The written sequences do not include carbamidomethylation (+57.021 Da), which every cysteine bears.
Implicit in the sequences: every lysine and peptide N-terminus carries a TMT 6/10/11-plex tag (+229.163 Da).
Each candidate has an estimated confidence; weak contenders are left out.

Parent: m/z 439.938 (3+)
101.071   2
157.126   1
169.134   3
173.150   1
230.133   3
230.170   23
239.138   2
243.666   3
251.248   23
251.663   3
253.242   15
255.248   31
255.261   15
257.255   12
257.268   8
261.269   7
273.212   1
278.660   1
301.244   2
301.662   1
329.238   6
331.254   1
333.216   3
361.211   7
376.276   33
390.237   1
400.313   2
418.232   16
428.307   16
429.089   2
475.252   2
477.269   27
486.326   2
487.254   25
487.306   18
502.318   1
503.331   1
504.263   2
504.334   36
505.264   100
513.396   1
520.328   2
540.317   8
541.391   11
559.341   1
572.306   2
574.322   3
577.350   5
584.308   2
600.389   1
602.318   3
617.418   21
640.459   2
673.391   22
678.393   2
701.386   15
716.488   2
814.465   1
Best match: MGSPVLQK
Posterior probability: 0.99
Not ruled out: none
PTMs: only the fixed ones
Chemical formula: C53[13C]8H106N12[15N]2O15S
Explained intensity: 65%
Cleavages seen: 7 of 7
Protein's organism: Cyprinodon variegatus
Measured neutral mass: 1316.792 Da
What each peak is: 376.276 y1, 504.334 y2, 617.418 y3, 716.488 y4, 361.211 b1, 418.232 b2, 505.264 b3, 602.318 b4, 701.386 b5, 814.465 b6, 486.326 y2-H2O, 487.306 y2-NH3, 600.389 y3-NH3, 487.254 b3-H2O, 584.308 b4-H2O, 333.216 a1, 390.237 a2, 477.269 a3, 574.322 a4, 673.391 a5, 101.071 Imm-Q, 230.170 cleaved tag

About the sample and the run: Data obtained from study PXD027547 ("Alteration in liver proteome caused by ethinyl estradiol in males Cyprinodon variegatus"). Species of origin: Cyprinodon variegatus. Conditions of this sample: run type: fraction series; material: liver; sex: male; TMT mix: 5 ethinyl estradiol 100 ng/L pools and 5 solvent control (DMSO) pools; time: 7 days exposure. Proteolysis was carried out with trypsin. These spectra were measured on LTQ Orbitrap Elite.